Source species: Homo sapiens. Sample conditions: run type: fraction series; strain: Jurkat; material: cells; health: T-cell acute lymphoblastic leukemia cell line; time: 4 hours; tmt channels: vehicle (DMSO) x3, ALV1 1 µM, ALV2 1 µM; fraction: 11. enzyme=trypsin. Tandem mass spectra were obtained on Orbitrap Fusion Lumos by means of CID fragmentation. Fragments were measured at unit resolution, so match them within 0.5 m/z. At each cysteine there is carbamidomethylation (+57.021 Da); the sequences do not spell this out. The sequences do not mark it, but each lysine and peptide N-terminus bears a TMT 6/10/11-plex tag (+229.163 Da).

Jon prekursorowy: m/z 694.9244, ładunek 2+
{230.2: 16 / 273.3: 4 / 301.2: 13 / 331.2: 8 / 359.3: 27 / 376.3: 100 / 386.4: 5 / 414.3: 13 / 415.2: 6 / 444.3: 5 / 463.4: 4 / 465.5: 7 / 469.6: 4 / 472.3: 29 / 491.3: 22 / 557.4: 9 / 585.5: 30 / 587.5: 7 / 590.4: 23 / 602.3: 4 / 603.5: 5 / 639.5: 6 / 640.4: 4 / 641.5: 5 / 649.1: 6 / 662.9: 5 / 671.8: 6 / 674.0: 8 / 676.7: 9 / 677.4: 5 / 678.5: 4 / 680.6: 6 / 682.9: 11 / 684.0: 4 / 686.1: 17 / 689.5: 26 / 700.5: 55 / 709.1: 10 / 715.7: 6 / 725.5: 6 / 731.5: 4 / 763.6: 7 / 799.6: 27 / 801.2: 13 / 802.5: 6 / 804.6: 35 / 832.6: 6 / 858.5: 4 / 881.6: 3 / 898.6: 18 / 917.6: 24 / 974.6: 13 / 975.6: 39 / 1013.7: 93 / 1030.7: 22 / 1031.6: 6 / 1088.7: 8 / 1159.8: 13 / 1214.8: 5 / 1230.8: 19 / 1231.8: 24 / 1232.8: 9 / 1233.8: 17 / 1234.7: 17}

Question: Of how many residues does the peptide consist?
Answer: Its length is 8 residues.

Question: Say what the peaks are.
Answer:
376.3: y1 +K
491.3: y2 +D
590.4: y3 +V
689.5: y4 +V
804.6: y5 +D
917.6: y6 +L
1030.7: y7 +L
359.3: b1 +E
472.3: b2 +L
585.5: b3 +L
700.5: b4 +D
799.6: b5 +V
898.6: b6 +V
1013.7: b7 +D
881.6: b6-NH3
331.2: a1
444.3: a2
557.4: a3
686.1: prec-H2O^2+
1031.6: y7 13C

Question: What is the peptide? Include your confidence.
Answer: ELLDVVDK
Conf.: 0.99
Competing matches: none found

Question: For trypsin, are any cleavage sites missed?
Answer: No missed sites.